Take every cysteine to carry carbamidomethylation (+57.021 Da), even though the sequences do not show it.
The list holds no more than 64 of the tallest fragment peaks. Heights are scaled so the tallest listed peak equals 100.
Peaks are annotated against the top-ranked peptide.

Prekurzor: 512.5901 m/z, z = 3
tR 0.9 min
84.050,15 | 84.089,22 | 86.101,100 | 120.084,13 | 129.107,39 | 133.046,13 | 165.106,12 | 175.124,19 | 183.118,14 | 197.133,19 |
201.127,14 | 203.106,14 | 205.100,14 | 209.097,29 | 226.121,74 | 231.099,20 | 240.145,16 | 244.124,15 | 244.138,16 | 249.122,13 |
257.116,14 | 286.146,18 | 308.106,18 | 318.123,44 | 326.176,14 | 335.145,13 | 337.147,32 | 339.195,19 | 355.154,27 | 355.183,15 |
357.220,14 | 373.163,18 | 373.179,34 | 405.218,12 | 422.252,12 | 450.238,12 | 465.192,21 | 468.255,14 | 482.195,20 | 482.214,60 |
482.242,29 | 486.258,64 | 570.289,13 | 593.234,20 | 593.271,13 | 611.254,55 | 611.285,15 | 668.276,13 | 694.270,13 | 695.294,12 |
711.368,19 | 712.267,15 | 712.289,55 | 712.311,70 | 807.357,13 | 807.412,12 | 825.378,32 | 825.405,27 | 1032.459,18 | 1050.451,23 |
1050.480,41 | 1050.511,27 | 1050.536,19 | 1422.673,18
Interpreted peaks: 712.311 -> y5, 486.258 -> b4, 482.214 -> y3, 611.254 -> y4, 318.123 -> y2-NH3, 373.179 -> DKE internal, 825.405 -> y6, 1050.511 -> y8, 465.192 -> y3-NH3, 593.234 -> y4-H2O, 339.195 -> b3-H2O, 175.124 -> y1, 711.368 -> b6, 1422.673 -> y11, 1032.459 -> y8-H2O, 201.127 -> a2, 357.220 -> b3, 468.255 -> b4-H2O, 694.270 -> y5-H2O, 133.046 -> imm. C(cam), 335.145 -> y2, 807.357 -> y6-H2O, 807.412 -> b7-NH3, 695.294 -> y5-NH3
Rank 1: IDKEPQLTEFCR
Estimated probability: 0.99
Monoisotopic mass: 1534.7450 Da
Order not shown by the fragments: D2-K3, P5-Q6

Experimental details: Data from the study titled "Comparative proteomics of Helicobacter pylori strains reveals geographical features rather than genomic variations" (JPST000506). Recorded for this sample: organism: Helicobacter pylori. The protein sample was treated with trypsin for digestion.